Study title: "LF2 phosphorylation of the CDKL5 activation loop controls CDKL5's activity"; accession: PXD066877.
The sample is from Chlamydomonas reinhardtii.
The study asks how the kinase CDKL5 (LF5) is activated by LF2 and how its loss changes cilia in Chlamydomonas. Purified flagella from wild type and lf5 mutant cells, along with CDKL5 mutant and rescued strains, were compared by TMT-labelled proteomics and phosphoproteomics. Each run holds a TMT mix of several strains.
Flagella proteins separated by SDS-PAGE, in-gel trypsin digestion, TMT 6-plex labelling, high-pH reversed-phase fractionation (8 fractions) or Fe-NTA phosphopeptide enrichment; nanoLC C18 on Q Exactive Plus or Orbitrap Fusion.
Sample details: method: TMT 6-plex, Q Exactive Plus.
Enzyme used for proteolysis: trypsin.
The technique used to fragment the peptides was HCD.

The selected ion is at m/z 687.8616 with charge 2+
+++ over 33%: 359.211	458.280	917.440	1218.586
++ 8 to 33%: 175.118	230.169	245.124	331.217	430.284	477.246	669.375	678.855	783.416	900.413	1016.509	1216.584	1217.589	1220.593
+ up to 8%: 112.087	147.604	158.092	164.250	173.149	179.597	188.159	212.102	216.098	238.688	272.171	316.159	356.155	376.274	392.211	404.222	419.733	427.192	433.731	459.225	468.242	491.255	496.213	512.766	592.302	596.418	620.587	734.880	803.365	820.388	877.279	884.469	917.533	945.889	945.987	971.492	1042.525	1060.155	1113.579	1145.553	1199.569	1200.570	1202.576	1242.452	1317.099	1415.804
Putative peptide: [+229.1629]-EVPNNTSAASR (prob. 0.99)
Formula: C53[13C]4H96N17[15N]O21; Theoretical neutral mass: 1373.7102 Da; Precursor error: -1.1 ppm; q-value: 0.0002; From protein: Uncharacterized protein (CHLRE_16g657350v5, A8J8I4); Protein positions: 285-295; Measured neutral mass: 1373.709 Da; Order not shown by the fragments: none
Peak assignments:
b1	359.211
y9	917.440
b2	458.280
y1	175.118
a1	331.217
y10	1016.509
a2	430.284
whole tag	230.169
b4	669.375
precursor-H2O 2+	678.855
b5	783.416
y2-NH3	245.124
y9-NH3	900.413
y1-NH3	158.092
y9 2+	459.225
PN internal	212.102
y8	820.388
PNNT internal	427.192
b8	1042.525
y3-NH3	316.159
y5	491.255
NT internal	216.098
b7	971.492
b9	1113.579
y6	592.302
b6	884.469
y4	404.222
imm(R-NH3)	112.087
y8-NH3	803.365